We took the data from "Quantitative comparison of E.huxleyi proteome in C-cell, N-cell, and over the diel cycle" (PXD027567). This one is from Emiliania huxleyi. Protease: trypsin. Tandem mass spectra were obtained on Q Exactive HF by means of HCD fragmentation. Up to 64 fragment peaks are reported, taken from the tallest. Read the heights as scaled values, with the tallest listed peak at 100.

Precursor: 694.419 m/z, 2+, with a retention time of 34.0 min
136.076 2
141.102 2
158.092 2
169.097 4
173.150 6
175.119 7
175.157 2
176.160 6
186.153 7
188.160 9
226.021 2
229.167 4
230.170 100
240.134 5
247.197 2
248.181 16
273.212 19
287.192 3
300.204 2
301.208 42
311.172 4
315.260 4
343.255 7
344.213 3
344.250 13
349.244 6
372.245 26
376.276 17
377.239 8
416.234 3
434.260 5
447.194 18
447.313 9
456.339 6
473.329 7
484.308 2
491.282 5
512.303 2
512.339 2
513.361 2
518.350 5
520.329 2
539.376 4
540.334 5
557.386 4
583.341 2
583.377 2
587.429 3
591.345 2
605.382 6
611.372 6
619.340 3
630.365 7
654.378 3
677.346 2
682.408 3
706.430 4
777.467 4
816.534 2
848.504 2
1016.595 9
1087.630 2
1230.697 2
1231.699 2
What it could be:
1. [TMT6plex]-AAPAAATSAAK[TMT6plex] 99%
Elemental formula: C55[13C]8H108N14[15N]2O18 | Theoretical neutral mass: 1386.8237 Da | Bond coverage: 9 of 10 | Residues the ladder does not order: P3-A4
Ion assignments: {"y1": 376.276, "y2": 447.313, "y3": 518.350, "y4": 605.382, "y5": 706.430, "y6": 777.467, "y7": 848.504, "y9": 1016.595, "y10": 1087.630, "b1": 301.208, "b2": 372.245, "b4": 540.334, "b5": 611.372, "b6": 682.408, "a1": 273.212, "a2": 344.250, "a4": 512.339, "a5": 583.377, "int APA": 240.134, "int APAA": 311.172, "whole tag": 230.170}